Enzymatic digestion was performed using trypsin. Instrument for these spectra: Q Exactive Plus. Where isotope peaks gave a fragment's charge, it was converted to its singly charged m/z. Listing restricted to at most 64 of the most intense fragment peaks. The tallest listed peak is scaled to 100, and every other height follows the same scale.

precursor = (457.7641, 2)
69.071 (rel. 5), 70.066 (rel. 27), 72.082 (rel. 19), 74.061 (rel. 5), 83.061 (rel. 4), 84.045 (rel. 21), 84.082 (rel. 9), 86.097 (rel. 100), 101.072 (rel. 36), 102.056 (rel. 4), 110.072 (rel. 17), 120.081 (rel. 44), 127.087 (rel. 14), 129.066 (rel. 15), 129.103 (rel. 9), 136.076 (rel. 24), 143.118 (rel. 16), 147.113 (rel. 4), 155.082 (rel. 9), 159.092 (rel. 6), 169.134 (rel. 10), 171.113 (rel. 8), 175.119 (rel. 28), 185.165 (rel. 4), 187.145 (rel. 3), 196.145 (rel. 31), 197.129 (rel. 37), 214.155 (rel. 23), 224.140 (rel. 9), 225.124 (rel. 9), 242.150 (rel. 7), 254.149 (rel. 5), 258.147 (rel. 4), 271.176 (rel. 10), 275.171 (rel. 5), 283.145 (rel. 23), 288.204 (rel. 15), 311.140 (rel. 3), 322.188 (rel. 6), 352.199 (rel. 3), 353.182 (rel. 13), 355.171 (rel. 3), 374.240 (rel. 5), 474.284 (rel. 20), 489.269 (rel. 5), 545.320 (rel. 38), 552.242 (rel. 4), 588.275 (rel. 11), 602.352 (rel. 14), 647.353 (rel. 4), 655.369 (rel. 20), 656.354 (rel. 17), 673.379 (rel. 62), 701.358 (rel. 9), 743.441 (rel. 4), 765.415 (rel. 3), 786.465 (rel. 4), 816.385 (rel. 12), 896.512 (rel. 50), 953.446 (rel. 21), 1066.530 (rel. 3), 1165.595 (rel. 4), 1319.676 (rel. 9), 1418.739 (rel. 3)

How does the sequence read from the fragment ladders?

Precursor neutral mass is 913.514 Da (m/z 457.7641, charge state 2+).

y ladder, read from the C-terminal end, beginning with water plus a proton (19.018):
y1 175.119: +156.101 = R
y2 288.204: +113.085 = L/I
y3 474.284: +186.080 = W
y4 545.320: +71.036 = A
y5 673.379: +128.059 = Q
y6 786.465: +113.086 = L/I
Interval from the last y ion to the full peptide (MH+): 128.06 = Q

matched_peptide = QIQAWLR; calculated_mass = 913.513 Da. Note that the steps do not separate L from I.

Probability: 99%
Assigned peaks: 175.12 = y1, 288.20 = y2, 474.28 = y3, 545.32 = y4, 673.38 = y5, 786.47 = y6, 242.15 = b2, 271.18 = y2-17, 656.35 = y5-17, 224.14 = b2-18, 225.12 = b2-17, 352.20 = b3-18, 353.18 = b3-17, 101.07 = a1, 214.16 = a2, 84.05 = immonium Q-17, 86.10 = immonium L/I, 159.09 = immonium W